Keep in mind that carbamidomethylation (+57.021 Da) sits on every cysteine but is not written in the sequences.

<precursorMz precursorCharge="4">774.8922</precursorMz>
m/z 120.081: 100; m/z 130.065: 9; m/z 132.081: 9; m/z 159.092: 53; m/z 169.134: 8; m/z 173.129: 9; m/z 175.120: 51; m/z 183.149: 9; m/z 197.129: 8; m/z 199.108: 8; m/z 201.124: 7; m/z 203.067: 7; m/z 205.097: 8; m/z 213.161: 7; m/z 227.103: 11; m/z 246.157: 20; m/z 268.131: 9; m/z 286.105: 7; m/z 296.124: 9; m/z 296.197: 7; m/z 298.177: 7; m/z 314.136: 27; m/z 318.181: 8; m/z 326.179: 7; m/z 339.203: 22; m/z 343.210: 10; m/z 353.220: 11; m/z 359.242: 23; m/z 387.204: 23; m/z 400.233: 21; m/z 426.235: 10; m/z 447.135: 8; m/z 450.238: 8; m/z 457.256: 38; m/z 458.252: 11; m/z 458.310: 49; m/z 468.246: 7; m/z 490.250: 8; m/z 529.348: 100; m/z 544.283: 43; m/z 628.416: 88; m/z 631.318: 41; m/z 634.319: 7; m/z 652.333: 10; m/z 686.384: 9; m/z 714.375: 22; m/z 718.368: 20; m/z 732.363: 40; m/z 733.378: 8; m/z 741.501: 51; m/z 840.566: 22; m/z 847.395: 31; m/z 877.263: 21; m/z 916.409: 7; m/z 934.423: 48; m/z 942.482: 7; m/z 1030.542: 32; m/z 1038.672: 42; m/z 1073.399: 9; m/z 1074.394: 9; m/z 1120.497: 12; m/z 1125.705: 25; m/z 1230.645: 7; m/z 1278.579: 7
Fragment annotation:
- y5, 529.35
- imm(F), 120.08
- y6, 628.42
- y1, 175.12
- y7, 741.50
- y4, 458.31
- y10, 1038.67
- int(PES), 314.14
- y11, 1125.71
- y3, 359.24
- y8, 840.57
- int(PLQ), 339.20
- y2, 246.16
- int(EP), 227.10
- int(SPLQ), 426.24
- int(PESPLQ), 652.33
- b10 iso1, 1074.39
- int(TV-CO), 173.13
- int(PES-H2O), 296.12
- b10, 1073.40
- int(PV-CO), 169.13
- int(PT), 199.11
- int(PV), 197.13
- b4, 447.14
- int(TV), 201.12
- int(PVV), 296.20
- int(SPL), 298.18
- int(VL), 213.16
- b2, 203.07
Likeliest peptide: DSEDDGEEPVVFPESPLQSPTVLVAVLAR selected as M+1
Confidence: strong
Modified residues: none
Elemental formula: C136H215N33O49
Calculated mass: 3094.5346 Da
Backbone bonds with an ion: 13 of 28
Source protein: Procollagen galactosyltransferase 2 (COLGALT2, Q8IYK4)
Protein's organism: Homo sapiens
Residues the ladder does not order: D1-S2, E3-D4, D5-V10, V11-Q18, P20-T21
Further peaks fit a co-eluting peptide: FGLSIAQLIDVDEK (2+, m/z 774.42): b2 205.10, b3 318.18, y4 490.25, y6 718.37, y9 1030.54

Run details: The sample analysed here came from Homo sapiens. Proteolytic enzyme: trypsin. Ion dissociation was performed by HCD.